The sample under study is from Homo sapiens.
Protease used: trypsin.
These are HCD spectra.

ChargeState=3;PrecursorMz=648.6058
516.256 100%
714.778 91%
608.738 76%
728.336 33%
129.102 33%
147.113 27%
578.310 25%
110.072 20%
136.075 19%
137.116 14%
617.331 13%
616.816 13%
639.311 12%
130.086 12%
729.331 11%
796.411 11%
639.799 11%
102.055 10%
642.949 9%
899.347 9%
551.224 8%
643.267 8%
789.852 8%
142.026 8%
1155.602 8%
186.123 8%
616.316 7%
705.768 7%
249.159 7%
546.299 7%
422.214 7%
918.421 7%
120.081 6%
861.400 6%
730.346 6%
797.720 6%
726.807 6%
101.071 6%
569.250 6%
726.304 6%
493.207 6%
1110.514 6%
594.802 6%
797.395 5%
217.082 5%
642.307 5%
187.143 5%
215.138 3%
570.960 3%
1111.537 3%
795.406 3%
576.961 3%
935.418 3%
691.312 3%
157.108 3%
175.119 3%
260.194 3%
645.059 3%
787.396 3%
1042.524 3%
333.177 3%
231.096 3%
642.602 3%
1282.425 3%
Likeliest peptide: RPFDPN(deam)DRC(cam)YEC(cam)GEK
Certainty: 0.90
Also possible: none in contention
Chemical formula: C80H118N24O29S2 | Precursor error: +0.9 ppm | Share of listed intensity explained: 59% | Bond coverage: 6 of 14 | Measured neutral mass: 1942.796 Da | Residues the ladder does not order: R1-D4, P5-N6, R8-E11, G13-E14
Interpreted peaks: {"147.113": "y1", "333.177": "y3", "493.207": "y4", "551.224": "y8^2+", "608.738": "y9^2+", "714.778": "y11^2+", "516.256": "b4", "728.336": "b6", "726.304": "b11^2+", "899.347": "b14^2+", "129.102": "y1-H2O", "130.086": "y1-NH3", "705.768": "y11-H2O^2+", "642.602": "precursor-H2O^3+", "102.055": "imm E", "120.081": "imm F", "136.075": "imm Y", "726.807": "b11^2+ isotope"}